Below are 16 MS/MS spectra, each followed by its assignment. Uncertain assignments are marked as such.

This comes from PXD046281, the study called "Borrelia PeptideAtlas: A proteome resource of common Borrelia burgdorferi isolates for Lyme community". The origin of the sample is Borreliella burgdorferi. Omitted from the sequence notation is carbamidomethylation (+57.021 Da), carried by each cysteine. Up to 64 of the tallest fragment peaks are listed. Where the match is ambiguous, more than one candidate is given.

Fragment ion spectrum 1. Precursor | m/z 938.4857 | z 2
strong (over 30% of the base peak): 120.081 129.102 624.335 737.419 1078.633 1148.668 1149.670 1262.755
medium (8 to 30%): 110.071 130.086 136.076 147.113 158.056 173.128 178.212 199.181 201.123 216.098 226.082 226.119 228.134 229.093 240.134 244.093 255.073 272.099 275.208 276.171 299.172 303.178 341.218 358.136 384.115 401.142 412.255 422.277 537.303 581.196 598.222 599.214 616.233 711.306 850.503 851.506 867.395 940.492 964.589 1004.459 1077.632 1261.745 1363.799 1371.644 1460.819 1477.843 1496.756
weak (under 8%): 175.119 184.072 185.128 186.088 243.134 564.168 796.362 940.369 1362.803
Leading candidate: (ac)-NNENTLANLIISDFKK
Probability correct: 90%
Not ruled out: none
PTMs: acetylation on the N-terminus | Calculated monoisotopic mass: 1874.9738 Da | Mass error: -9.0 ppm | Measured neutral mass: 1874.957 Da | Residues whose order the peaks leave open: N1-N4, N8-L9
Marked peaks: imm(F) = 120.081, y(1)-H2O = 129.102, y(1)-NH3 = 130.086, y(1) = 147.113, y(2) = 275.208, LAN internal = 299.172, NLI internal = 341.218, NEN internal = 358.136, LANL internal = 412.255, y(3) = 422.277, y(4) = 537.303, y(5) = 624.335, y(6) = 737.419, y(7) = 850.503, y(9) = 1077.632, y(10) = 1148.668, y(11) = 1261.745, y(12) = 1362.803

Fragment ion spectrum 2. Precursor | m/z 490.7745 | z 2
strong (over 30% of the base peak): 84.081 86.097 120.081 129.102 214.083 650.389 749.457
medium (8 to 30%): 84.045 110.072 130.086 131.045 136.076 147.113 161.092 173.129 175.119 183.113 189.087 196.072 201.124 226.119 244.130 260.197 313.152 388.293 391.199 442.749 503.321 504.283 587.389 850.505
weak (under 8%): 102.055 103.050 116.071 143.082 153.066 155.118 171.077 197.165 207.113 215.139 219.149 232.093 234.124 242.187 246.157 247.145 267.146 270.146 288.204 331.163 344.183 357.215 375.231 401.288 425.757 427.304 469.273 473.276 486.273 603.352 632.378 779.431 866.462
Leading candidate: (ac)-STVFDKLK picked at isotope +1
Probability correct: 90%
Not ruled out: none
PTMs: acetylation on the N-terminus | Calculated monoisotopic mass: 978.5386 Da | Measured neutral mass: 979.534 Da (M+1 peak) | Residues whose order the peaks leave open: none
Marked peaks: imm(K-NH3) = 84.081, imm(L/I) = 86.097, a(1) = 102.055, imm(F) = 120.081, y(1)-H2O = 129.102, y(1)-NH3 = 130.086, y(1) = 147.113, TV-CO internal = 173.129, TV-H2O internal = 183.113, TV internal = 201.124, VF-CO internal = 219.149, y(2)-H2O = 242.187, DK internal = 244.130, VF internal = 247.145, y(2) = 260.197, DKL internal = 357.215, y(6)^2 = 375.231, y(3) = 388.293, FDK internal = 391.199, y(7)^2 = 425.757, y(4) = 503.321, FDKL internal = 504.283, y(5)-H2O = 632.378, y(5) = 650.389, y(6) = 749.457, y(7) = 850.505

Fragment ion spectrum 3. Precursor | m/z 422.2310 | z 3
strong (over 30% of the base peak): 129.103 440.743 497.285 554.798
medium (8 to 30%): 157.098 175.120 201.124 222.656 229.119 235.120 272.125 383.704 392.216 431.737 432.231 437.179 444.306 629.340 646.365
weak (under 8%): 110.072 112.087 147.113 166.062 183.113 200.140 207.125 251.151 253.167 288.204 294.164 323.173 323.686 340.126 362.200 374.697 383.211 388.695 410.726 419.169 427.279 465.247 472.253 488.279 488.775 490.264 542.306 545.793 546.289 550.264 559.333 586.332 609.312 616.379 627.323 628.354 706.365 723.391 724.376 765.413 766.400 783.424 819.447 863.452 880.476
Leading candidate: (ac)-LDLPHSDLRR picked at isotope +1
Probability correct: 99%
Not ruled out: none
PTMs: acetylation on the N-terminus | Calculated monoisotopic mass: 1262.6731 Da | Measured neutral mass: 1263.671 Da (M+1 peak) | Residues whose order the peaks leave open: L8-R9
Marked peaks: imm(H) = 110.072, imm(R-NH3) = 112.087, y(1) = 175.120, DL-CO internal = 201.124, PH-CO internal = 207.125, y(3)^2 = 222.656, DL internal = 229.119, PH internal = 235.120, y(7)^3 = 294.164, y(5)^2 = 323.686, HSD internal = 340.126, y(6)-H2O^2 = 383.211, y(6)-NH3^2 = 383.704, y(6)^2 = 392.216, y(3)-NH3 = 427.279, y(7)-H2O^2 = 431.737, y(7)-NH3^2 = 432.231, PHSD internal = 437.179, y(7)^2 = 440.743, y(3) = 444.306, SDLR internal = 472.253, y(8)-H2O^2 = 488.279, y(8)-NH3^2 = 488.775, y(8)^2 = 497.285, y(4)-NH3 = 542.306, y(9)-H2O^2 = 545.793, y(9)-NH3^2 = 546.289, PHSDL internal = 550.264, y(9)^2 = 554.798, y(4) = 559.333, y(5)-H2O = 628.354, y(5)-NH3 = 629.340, y(5) = 646.365, PHSDLR internal = 706.365, y(6)-H2O = 765.413, y(6)-NH3 = 766.400, y(6) = 783.424, y(7)-NH3 = 863.452, y(7) = 880.476

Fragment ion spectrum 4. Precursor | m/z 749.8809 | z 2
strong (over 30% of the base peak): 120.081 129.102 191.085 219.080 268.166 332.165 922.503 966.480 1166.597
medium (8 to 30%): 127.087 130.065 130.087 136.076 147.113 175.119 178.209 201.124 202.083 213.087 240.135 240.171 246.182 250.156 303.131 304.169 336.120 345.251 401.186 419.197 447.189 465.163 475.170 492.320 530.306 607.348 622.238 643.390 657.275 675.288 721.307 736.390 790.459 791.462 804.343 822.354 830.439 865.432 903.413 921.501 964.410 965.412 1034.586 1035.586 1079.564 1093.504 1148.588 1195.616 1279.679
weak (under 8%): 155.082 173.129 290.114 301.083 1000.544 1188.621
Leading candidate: M(ox)AISLTEEDFVVK picked at isotope +1
Probability correct: 99%
Not ruled out: none
PTMs: oxidation on M1 | Calculated monoisotopic mass: 1496.7432 Da | Measured neutral mass: 1497.747 Da (M+1 peak) | Residues whose order the peaks leave open: M1-A2
Marked peaks: imm(F) = 120.081, y(1)-H2O = 129.102, y(1)-NH3 = 130.087, y(1) = 147.113, b(2)-CH4SO = 155.082, IS-CO internal = 173.129, a(2) = 191.085, IS internal = 201.124, b(2) = 219.080, y(2) = 246.182, b(3)-CH4SO = 268.166, a(3) = 304.169, b(3) = 332.165, y(3) = 345.251, b(4)-H2O = 401.186, b(4) = 419.197, TEED internal = 475.170, y(4) = 492.320, y(5) = 607.348, y(6) = 736.390, y(7) = 865.432, y(8) = 966.480, y(9) = 1079.564, y(10)-H2O = 1148.588, y(10) = 1166.597, y(11) = 1279.679

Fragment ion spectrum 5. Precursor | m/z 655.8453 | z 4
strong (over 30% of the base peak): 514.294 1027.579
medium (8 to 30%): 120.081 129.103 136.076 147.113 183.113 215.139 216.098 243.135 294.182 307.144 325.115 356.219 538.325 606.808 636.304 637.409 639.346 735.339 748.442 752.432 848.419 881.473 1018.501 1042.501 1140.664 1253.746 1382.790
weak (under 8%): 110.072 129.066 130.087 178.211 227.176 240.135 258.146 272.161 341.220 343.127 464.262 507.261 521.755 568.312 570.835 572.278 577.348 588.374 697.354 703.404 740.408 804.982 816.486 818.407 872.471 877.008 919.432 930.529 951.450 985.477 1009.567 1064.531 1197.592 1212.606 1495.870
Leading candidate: no confident match
Measured neutral mass: 2619.352 Da

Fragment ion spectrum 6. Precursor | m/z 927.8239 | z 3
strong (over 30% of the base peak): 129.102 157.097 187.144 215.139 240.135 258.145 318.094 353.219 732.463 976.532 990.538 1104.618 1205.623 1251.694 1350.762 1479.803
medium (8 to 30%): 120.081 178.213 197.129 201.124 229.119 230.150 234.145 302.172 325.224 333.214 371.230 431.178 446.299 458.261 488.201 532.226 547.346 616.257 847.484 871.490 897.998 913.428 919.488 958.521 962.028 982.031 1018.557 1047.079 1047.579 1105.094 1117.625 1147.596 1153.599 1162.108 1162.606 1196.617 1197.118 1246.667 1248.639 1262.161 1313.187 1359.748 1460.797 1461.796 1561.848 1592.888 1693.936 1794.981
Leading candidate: (ac)-LTISDDLGQTTLEVFKEDGKTLVSK picked at isotope +2
Probability correct: 99%
Not ruled out: none
PTMs: acetylation on the N-terminus | Calculated monoisotopic mass: 2778.4539 Da | Measured neutral mass: 2780.450 Da (M+2 peak) | Residues whose order the peaks leave open: L1-T2, G19-K20, S24-K25
Marked peaks: imm(F) = 120.081, y(1)-H2O = 129.102, IS internal = 201.124, y(4)-NH3^2 = 215.139, DL internal = 229.119, KT internal = 230.150, y(2) = 234.145, KE-H2O internal = 240.135, KE internal = 258.145, TIS internal = 302.172, SDD internal = 318.094, y(3) = 333.214, ISDD internal = 431.178, y(4) = 446.299, y(5) = 547.346, y(7) = 732.463, y(8) = 847.484, y(16)^2 = 897.998, y(9)-H2O = 958.521, y(17)^2 = 962.028, y(9) = 976.532, y(18)-NH3^2 = 982.031, y(18)^2 = 990.538, y(19)^2 = 1047.079, y(19)^2 isotope = 1047.579, y(10) = 1104.618, y(21)-NH3^2 = 1153.599, y(21)^2 = 1162.108, y(21)^2 isotope = 1162.606, y(22)-H2O^2 = 1196.617, y(22)-NH3^2 = 1197.118, y(22)^2 = 1205.623, y(11) = 1251.694, y(23)^2 = 1262.161, y(12) = 1350.762, y(13)-H2O = 1461.796, y(13) = 1479.803, y(14) = 1592.888, y(15) = 1693.936, y(16) = 1794.981

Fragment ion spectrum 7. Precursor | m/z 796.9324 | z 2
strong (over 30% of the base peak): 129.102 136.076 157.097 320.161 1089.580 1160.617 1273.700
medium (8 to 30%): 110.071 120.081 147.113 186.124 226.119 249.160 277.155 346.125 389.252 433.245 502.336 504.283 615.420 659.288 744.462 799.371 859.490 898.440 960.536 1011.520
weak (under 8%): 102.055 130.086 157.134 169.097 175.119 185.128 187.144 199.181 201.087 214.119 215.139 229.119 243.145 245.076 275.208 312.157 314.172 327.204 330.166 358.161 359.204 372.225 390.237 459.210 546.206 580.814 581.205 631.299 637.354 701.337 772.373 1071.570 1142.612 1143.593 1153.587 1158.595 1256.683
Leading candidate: (ac)-LYLAETDEIINKK picked at isotope +1
Probability correct: 99%
Not ruled out: none
PTMs: acetylation on the N-terminus | Calculated monoisotopic mass: 1590.8505 Da | Measured neutral mass: 1591.850 Da (M+1 peak) | Residues whose order the peaks leave open: L1-Y2
Marked peaks: imm(E) = 102.055, y(1)-H2O = 129.102, y(1)-NH3 = 130.086, imm(Y) = 136.076, y(1) = 147.113, LA-CO internal = 157.134, LA internal = 185.128, AE internal = 201.087, NK internal = 243.145, DE internal = 245.076, YL-CO internal = 249.160, y(2) = 275.208, YL internal = 277.155, LAE internal = 314.172, ETD internal = 346.125, DEI internal = 358.161, y(3)-NH3 = 372.225, y(3) = 389.252, TDEI internal = 459.210, y(4) = 502.336, y(10)^2 = 580.814, y(5) = 615.420, y(11)^2 = 637.354, y(6) = 744.462, y(7) = 859.490, y(8) = 960.536, y(9)-H2O = 1071.570, y(9) = 1089.580, y(10)-H2O = 1142.612, y(10)-NH3 = 1143.593, y(10) = 1160.617, y(11)-NH3 = 1256.683, y(11) = 1273.700

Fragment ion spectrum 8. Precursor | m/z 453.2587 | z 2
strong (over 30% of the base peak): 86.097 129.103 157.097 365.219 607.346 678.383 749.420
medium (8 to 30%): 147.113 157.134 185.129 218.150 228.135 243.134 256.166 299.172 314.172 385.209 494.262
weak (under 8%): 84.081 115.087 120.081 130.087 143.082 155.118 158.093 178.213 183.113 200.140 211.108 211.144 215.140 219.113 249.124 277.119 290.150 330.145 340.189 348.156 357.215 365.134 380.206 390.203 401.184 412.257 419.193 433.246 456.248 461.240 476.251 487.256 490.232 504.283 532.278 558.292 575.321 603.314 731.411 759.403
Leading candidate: not identified
Measured neutral mass: 904.503 Da

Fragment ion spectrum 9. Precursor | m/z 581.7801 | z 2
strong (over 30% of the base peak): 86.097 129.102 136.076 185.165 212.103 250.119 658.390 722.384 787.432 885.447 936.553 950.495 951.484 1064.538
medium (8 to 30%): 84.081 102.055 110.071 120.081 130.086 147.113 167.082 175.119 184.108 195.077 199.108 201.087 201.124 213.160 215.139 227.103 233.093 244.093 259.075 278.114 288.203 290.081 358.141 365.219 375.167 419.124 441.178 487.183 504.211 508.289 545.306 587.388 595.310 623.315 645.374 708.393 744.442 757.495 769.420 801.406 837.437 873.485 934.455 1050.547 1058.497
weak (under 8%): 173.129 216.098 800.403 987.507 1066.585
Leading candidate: unknown
Measured neutral mass: 1161.546 Da

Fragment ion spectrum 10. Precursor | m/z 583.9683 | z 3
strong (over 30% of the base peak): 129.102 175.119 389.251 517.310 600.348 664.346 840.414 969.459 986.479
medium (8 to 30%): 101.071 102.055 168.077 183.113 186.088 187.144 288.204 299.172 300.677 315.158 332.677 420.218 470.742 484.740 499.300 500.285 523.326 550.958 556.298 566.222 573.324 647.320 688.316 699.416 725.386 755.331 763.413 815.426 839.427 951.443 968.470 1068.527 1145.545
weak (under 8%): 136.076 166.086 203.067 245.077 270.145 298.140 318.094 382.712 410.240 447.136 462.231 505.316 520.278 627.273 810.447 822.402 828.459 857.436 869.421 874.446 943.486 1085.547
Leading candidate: QGIKISDDEVM(ox)QTIR picked at isotope +1
Probability correct: 99%
Not ruled out: none
PTMs: oxidation on M11 | Calculated monoisotopic mass: 1747.8774 Da | Measured neutral mass: 1748.883 Da (M+1 peak) | Residues whose order the peaks leave open: Q1-G2, K4-D8
Marked peaks: a(1) = 101.071, imm(E) = 102.055, b(2)-H2O = 168.077, y(1) = 175.119, b(2) = 186.088, SD internal = 203.067, DE internal = 245.077, y(2) = 288.204, b(3) = 299.172, y(5)-CH4SO^2 = 300.677, SDD internal = 318.094, y(5)^2 = 332.677, y(3) = 389.251, b(4)-NH3 = 410.240, b(8)-H2O^2 = 420.218, SDDE internal = 447.136, b(9)-H2O^2 = 484.740, y(4)-H2O = 499.300, y(4)-NH3 = 500.285, y(4) = 517.310, b(5)-NH3 = 523.326, y(5)-CH4SO = 600.348, y(5)-NH3 = 647.320, y(5) = 664.346, y(6)-CH4SO = 699.416, b(7)-NH3 = 725.386, y(6) = 763.413, y(7)-CH4SO = 828.459, b(8)-H2O = 839.427, b(8)-NH3 = 840.414, b(8) = 857.436, y(7)-H2O = 874.446, y(8)-CH4SO = 943.486, b(9)-H2O = 968.470, b(9)-NH3 = 969.459, b(9) = 986.479, b(10)-NH3 = 1068.527, b(10) = 1085.547, y(10)-CH4SO = 1145.545

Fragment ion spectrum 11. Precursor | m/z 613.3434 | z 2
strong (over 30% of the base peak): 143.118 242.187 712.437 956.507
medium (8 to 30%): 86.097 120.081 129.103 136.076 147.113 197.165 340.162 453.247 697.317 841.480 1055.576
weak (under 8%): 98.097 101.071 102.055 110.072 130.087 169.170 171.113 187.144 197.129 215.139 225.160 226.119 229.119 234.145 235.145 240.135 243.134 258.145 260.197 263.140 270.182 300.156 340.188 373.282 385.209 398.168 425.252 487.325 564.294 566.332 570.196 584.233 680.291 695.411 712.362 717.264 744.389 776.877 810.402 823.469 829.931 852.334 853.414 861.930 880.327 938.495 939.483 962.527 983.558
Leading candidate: (ac)-KVPDEANGIIK
Probability correct: 90%
Not ruled out: (ac)-KVDPEANGIIK 10%
The order of two neighbouring residues is in doubt.
PTMs: acetylation on the N-terminus | Calculated monoisotopic mass: 1224.6714 Da | Mass error: +0.7 ppm | Measured neutral mass: 1224.672 Da | Residues whose order the peaks leave open: P3-G8
Marked peaks for the first candidate: imm(L/I) = 86.097, imm(E) = 102.055, y(1)-H2O = 129.103, y(1)-NH3 = 130.087, a(1) = 143.118, y(1) = 147.113, b(1) = 171.113, VP internal = 197.129, a(2) = 242.187, y(2) = 260.197, b(2) = 270.182, y(3) = 373.282, PDEANG internal = 584.233, b(8) = 853.414, y(9)-H2O = 938.495, y(9)-NH3 = 939.483, y(9) = 956.507, y(10) = 1055.576

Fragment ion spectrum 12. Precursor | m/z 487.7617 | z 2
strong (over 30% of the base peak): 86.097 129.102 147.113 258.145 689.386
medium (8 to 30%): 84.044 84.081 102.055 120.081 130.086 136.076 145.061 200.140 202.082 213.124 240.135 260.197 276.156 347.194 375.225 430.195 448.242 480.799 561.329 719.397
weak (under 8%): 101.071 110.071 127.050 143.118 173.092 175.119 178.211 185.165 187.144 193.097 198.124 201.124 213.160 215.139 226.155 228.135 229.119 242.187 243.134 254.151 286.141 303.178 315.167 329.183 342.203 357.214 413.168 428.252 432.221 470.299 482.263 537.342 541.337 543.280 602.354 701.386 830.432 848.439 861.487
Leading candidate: (ac)-KN(deam)SNIEVK
Probability correct: 85%
Not ruled out: (ac)-KN(deam)SNIVEK 10%
The order of two neighbouring residues is in doubt.
PTMs: acetylation on the N-terminus and deamidation on N2 | Calculated monoisotopic mass: 973.5080 Da | Mass error: +0.8 ppm | Measured neutral mass: 973.509 Da | Residues whose order the peaks leave open: K1-N2, N4-I5, E6-V7
Marked peaks for the first candidate: imm(E-H2O) = 84.044, imm(K-NH3) = 84.081, imm(L/I) = 86.097, imm(E) = 102.055, y(1)-H2O = 129.102, y(1)-NH3 = 130.086, a(1) = 143.118, y(1) = 147.113, a(2) = 258.145, b(2) = 286.141, SNI internal = 315.167, IEV internal = 342.203, y(3)-H2O = 357.214, y(3) = 375.225, N(deam)SNI internal = 430.195, y(4)-H2O = 470.299, y(5) = 602.354, y(6) = 689.386

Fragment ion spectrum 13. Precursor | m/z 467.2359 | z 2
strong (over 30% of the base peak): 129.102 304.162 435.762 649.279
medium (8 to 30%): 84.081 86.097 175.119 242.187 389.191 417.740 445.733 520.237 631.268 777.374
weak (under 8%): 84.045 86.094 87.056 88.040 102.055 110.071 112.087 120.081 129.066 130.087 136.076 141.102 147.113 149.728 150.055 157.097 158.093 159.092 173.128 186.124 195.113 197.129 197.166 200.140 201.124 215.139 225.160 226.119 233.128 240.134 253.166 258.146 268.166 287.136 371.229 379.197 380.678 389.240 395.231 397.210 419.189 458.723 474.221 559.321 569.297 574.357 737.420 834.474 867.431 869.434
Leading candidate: (ac)-LKETDER picked at isotope +1
Probability correct: 90%
Not ruled out: none
PTMs: acetylation on the N-terminus | Calculated monoisotopic mass: 931.4611 Da | Measured neutral mass: 932.457 Da (M+1 peak) | Residues whose order the peaks leave open: none
Marked peaks: imm(E-H2O) = 84.045, imm(K-NH3) = 84.081, imm(L/I) = 86.097, imm(D) = 88.040, imm(E) = 102.055, imm(R-NH3) = 112.087, y(1)-NH3 = 158.093, y(1) = 175.119, KE-H2O internal = 240.134, KE internal = 258.146, y(2)-NH3 = 287.136, y(2) = 304.162, y(6)-NH3^2 = 380.678, y(6)^2 = 389.191, b(3)-H2O = 395.231, y(3) = 419.189, KETD internal = 474.221, y(4) = 520.237, y(5)-H2O = 631.268, y(5) = 649.279, y(6) = 777.374

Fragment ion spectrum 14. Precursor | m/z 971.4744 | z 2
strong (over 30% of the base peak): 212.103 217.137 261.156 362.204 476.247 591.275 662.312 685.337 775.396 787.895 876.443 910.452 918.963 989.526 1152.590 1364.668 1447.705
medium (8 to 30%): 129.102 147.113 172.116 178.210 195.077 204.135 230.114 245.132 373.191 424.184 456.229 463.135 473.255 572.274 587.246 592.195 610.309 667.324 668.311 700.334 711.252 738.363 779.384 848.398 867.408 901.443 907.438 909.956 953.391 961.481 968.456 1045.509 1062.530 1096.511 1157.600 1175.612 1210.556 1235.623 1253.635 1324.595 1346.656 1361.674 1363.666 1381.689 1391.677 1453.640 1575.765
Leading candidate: no reliable match
Measured neutral mass: 1940.934 Da

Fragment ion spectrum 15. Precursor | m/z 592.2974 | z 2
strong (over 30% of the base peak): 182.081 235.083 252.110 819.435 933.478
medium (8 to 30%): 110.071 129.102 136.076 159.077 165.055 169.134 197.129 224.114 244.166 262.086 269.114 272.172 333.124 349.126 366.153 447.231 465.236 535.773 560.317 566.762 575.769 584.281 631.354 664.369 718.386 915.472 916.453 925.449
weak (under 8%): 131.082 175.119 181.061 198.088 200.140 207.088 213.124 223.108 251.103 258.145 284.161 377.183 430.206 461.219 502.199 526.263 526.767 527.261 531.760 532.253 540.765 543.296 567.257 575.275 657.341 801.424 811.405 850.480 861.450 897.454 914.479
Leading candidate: TGVNM(ox)AKPVSY picked at isotope +1
Probability correct: 99%
Not ruled out: none
PTMs: oxidation on M5 | Calculated monoisotopic mass: 1181.5751 Da | Measured neutral mass: 1182.580 Da (M+1 peak) | Residues whose order the peaks leave open: T1-G2, A6-K7, P8-V9
Marked peaks: a(2) = 131.082, imm(Y) = 136.076, b(2) = 159.077, y(1) = 182.081, y(2)-H2O = 251.103, b(3) = 258.145, y(2) = 269.114, PVS internal = 284.161, NM(ox)A internal = 333.124, y(4)-H2O = 447.231, NM(ox)AK internal = 461.219, y(4) = 465.236, b(5)-NH3 = 502.199, b(6)-CH4SO = 526.263, b(6)-CH4SO isotope = 527.261, y(6) = 664.369, y(7) = 811.405, b(9)-CH4SO = 850.480, y(8)-CH4SO = 861.450, b(9)-NH3 = 897.454, b(9) = 914.479, b(9) isotope = 915.472, y(8) = 925.449

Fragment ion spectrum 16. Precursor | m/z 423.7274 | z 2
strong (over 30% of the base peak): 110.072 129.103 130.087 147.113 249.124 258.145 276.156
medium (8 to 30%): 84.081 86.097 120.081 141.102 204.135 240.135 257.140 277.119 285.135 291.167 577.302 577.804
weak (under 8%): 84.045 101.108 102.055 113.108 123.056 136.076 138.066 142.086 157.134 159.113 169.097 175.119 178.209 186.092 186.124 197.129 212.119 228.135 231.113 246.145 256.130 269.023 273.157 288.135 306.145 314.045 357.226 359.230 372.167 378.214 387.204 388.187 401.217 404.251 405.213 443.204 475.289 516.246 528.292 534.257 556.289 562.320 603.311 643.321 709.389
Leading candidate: DIVN(deam)ISGK
Probability correct: 90%
Not ruled out: none
PTMs: deamidation on N4 | Calculated monoisotopic mass: 845.4494 Da | Mass error: -10.9 ppm | Measured neutral mass: 845.440 Da | Residues whose order the peaks leave open: D1-N4
Marked peaks: imm(K-NH3) = 84.081, imm(L/I) = 86.097, imm(K) = 101.108, y(1)-H2O = 129.103, y(1)-NH3 = 130.087, y(1) = 147.113, y(2)-H2O = 186.124, y(2) = 204.135, ISG-H2O internal = 240.135, ISG internal = 258.145, y(3)-H2O = 273.157, y(3) = 291.167, y(4) = 404.251